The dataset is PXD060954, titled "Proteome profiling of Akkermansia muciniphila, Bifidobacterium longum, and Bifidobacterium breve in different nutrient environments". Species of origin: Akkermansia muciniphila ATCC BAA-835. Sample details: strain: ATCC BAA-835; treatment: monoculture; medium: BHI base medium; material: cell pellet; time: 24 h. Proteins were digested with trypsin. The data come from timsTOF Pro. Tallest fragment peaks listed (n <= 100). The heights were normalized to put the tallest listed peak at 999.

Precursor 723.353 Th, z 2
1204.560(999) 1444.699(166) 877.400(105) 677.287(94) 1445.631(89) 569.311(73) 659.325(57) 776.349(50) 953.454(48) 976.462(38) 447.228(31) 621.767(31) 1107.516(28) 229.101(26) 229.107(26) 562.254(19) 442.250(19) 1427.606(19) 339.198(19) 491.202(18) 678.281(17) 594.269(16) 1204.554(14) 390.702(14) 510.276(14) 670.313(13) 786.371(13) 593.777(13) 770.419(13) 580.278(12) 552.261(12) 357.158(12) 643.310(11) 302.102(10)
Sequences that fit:
1) AGIPMVTVN[+0.9840]DSGGAR - confident, 99%
Mods: deamidation on N9; Calculated monoisotopic mass: 1444.6980 Da; Explained intensity: 74%; Cleavages seen: 9 of 14; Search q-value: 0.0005
Ions assigned: y5 at 447.228; y6 at 562.254; y7 at 677.287; y8 at 776.349; y9 at 877.400; y10 at 976.462; y11 at 1107.516; y12 at 1204.560; y13^2 at 659.325; b4 at 339.198; b6 at 569.311; y12-H2O^2 at 593.777; y12-NH3^2 at 594.269; int(PM) at 229.101; int(PMVTVN[+0.9840]) at 643.310